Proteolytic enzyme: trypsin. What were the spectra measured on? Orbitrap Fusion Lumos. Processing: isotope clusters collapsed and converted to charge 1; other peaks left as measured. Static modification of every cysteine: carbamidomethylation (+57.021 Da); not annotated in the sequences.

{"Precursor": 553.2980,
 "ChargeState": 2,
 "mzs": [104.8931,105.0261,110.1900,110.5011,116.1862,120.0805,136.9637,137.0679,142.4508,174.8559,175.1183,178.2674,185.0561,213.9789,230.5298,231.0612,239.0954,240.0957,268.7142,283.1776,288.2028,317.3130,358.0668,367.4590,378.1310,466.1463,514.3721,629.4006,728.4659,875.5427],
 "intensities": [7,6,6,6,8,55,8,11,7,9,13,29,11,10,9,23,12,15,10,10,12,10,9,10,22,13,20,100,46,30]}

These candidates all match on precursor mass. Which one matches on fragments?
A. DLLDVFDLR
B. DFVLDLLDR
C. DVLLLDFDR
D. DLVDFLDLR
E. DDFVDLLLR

Answer: E, DDFVDLLLR.

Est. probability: 99%
Marked peaks: 120.08 = immonium F; 175.12 = y1; 231.06 = b2; 288.20 = y2; 378.13 = b3; 514.37 = y4; 629.40 = y5; 728.47 = y6; 875.54 = y7